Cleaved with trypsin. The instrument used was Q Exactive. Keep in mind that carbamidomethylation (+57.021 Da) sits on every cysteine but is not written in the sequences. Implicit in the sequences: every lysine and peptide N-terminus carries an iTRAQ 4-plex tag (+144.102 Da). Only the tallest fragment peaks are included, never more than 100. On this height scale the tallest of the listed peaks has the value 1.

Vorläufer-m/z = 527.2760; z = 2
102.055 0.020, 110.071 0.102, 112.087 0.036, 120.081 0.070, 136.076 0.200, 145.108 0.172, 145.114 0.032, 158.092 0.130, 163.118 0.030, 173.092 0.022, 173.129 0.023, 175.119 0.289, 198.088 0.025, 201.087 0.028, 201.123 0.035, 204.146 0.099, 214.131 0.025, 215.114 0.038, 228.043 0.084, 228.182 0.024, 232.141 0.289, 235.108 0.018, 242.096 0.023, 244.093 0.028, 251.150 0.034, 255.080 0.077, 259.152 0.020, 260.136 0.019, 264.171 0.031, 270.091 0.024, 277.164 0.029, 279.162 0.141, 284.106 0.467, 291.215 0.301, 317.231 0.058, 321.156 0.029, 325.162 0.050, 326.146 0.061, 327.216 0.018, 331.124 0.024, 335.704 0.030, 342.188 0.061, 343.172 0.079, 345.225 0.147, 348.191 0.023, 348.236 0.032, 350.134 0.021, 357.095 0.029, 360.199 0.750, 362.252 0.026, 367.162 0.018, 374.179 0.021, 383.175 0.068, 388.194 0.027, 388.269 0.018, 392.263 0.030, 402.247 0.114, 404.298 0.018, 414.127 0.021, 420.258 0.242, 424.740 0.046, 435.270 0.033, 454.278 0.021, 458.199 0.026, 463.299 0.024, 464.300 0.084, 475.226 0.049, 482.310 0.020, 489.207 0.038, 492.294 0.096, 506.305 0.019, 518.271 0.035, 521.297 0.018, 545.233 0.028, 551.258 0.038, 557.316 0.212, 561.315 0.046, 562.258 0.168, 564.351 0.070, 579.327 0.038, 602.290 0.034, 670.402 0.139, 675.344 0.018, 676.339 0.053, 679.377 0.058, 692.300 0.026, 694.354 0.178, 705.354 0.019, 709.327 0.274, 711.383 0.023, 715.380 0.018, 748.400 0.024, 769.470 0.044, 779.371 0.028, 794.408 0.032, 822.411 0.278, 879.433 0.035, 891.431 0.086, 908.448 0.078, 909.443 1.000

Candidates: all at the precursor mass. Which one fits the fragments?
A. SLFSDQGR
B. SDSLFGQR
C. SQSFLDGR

Which one? A, SLFSDQGR.

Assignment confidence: 99%
Annotated peaks:
  112.087 imm(R-NH3)
  120.081 imm(F)
  145.108 intact tag
  158.092 y1-NH3+
  175.119 y1+
  204.146 a1+
  214.131 y2-H2O+
  215.114 y2-NH3+
  232.141 b1+
  317.231 a2+
  327.216 b2-H2O+
  331.124 int(SDQ)
  342.188 y3-H2O+
  343.172 y3-NH3+
  345.225 b2+
  348.191 int(LFS)
  350.134 int(FSD)
  360.199 y3+
  458.199 y4-NH3+
  464.300 a3+
  475.226 y4+
  492.294 b3+
  518.271 precursor-H2O++
  545.233 y5-NH3+
  561.315 b4-H2O+
  562.258 y5+
  579.327 b4+
  676.339 b5-H2O+
  692.300 y6-NH3+
  694.354 b5+
  709.327 y6+
  822.411 b6+
  879.433 b7+